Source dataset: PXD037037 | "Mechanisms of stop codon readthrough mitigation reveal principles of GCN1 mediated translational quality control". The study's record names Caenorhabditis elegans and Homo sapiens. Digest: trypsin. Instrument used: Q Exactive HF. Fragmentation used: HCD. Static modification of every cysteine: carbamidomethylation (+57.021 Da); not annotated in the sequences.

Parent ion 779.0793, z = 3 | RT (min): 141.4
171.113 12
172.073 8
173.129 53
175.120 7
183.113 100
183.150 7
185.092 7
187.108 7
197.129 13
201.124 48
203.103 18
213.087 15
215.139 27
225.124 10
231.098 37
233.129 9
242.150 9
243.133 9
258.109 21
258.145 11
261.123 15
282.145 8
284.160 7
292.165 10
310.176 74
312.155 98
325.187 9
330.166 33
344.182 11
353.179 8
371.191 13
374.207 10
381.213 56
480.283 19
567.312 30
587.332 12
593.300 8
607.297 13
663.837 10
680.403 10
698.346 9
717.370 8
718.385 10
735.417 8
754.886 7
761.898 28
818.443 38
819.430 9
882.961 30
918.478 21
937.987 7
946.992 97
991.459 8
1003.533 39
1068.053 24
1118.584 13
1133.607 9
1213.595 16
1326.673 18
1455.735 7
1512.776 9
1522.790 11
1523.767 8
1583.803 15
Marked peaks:
310.176 y_2 +YK
381.213 y_3 +A
480.283 y_4 +V
567.312 y_5 +S
284.160 y_5++
680.403 y_6 +L
718.385 y_12++
1522.790 y_13 +S
761.898 y_13++
818.443 y_14++ +L
882.961 y_15++ +E
918.478 y_16++ +A
946.992 y_17++ +G
1003.533 y_18++ +L
1068.053 y_19++ +E
1118.584 y_20++ +T
201.124 b_2 +VT
330.166 b_3 +E
292.165 y_2-H2O
937.987 y_17-H2O++
183.113 b_2-H2O
312.155 b_3-H2O
173.129 a_2
171.113 internal LG
187.108 internal SV
203.103 internal TE-CO
213.087 internal TE-H2O
215.139 internal EL-CO
225.124 internal EL-H2O
231.098 internal TE
242.150 internal LGA
243.133 internal EL
258.109 internal GAE
258.145 internal SVA
344.182 internal TEL
371.191 internal ELGA
Likeliest peptide: VTELGAELSNEERNLLSVAYK (secure, 99%)
Backbone bonds with an ion: 14 of 20
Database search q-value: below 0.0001
From protein: 14-3-3-like protein 2 (ftt-2, Q20655)
Residues: 31-51
Observed mass: 2334.216 Da
Order not shown by the fragments: N10-L15, Y20-K21